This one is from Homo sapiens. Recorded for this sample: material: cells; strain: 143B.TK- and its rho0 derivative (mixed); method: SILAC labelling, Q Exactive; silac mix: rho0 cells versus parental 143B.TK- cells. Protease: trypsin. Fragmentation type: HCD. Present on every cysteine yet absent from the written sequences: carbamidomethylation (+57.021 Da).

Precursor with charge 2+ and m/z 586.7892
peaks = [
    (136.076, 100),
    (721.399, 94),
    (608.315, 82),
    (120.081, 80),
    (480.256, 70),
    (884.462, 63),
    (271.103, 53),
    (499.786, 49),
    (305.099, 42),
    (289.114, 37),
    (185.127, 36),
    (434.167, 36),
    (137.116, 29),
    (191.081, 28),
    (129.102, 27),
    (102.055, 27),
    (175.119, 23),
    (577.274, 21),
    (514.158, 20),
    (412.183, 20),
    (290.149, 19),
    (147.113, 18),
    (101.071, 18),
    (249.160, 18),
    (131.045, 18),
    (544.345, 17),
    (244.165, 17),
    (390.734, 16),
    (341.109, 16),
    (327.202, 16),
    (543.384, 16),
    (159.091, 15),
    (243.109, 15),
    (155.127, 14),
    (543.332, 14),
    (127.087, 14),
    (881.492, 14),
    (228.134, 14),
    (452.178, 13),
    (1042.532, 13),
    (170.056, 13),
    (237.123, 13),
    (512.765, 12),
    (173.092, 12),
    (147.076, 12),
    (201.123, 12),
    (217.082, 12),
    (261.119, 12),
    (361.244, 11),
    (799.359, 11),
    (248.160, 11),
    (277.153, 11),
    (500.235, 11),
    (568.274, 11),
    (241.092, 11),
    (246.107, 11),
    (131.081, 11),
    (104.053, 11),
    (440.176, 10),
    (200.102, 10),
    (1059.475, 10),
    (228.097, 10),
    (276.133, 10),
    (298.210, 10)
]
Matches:
  [+43.0058]-SGTYLQGTFR (99%)
Modified residues: carbamylation on the N-terminus
Calculated mass: 1171.5622 Da
Matched intensity: 50%
Protein: Exosome complex exonuclease RRP44 (DIS3, Q9Y2L1)
Protein positions: 243-252
Precursor neutral mass: 1171.564 Da
Order taken from the database: G2-T3, G7-F9
Assigned peaks:
m/z 101.071: Imm-Q
m/z 120.081: Imm-F
m/z 131.045: b1
m/z 136.076: Imm-Y
m/z 170.056: b2-H2O
m/z 175.119: y1
m/z 249.160: int. YL-CO
m/z 261.119: a3
m/z 271.103: b3-H2O
m/z 277.153: int. YL
m/z 289.114: b3
m/z 434.167: b4-H2O
m/z 452.178: b4
m/z 480.256: y4
m/z 512.765: y9-H2O 2+
m/z 608.315: y5
m/z 721.399: y6
m/z 884.462: y7
m/z 1042.532: y9